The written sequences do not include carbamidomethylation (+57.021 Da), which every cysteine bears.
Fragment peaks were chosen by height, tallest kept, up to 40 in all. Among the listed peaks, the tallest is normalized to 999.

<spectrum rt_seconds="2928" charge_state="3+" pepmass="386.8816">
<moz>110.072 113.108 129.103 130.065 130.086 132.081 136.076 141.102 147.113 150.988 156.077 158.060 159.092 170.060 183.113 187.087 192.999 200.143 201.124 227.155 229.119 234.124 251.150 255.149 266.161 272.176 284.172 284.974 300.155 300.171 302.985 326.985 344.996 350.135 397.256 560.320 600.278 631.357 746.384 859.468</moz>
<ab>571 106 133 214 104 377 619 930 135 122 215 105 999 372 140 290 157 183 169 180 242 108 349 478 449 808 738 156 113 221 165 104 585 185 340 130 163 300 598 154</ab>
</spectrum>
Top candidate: LWLDAYLHK
Confidence: 98%
Modified residues: none | Elemental formula: C57H83N13O13 | Precursor mass error: -0.3 ppm | Explained intensity: 59% | Bonds covered: 7 of 8 | Protein's organism: Homo sapiens
Peaks accounted for: imm(H) 110.072; y1-H2O 129.103; y1-NH3 130.086; imm(Y) 136.076; y1 147.113; imm(W) 159.092; int(LD-CO) 201.124; int(LD) 229.119; int(LH) 251.150; y2-H2O 266.161; a2 272.176; y2 284.172; int(LDA) 300.155; b2 300.171; int(DAY) 350.135; y3 397.256; y4 560.320; y5 631.357; y6 746.384; y7 859.468

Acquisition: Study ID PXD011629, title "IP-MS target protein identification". Sample details: material: SDS-PAGE gel band of immunoprecipitate; treatment: immunoprecipitation with monoclonal antibody; extract: antibody pull-down, in-gel digest. Protease for the digest: trypsin. Precursors were fragmented using HCD.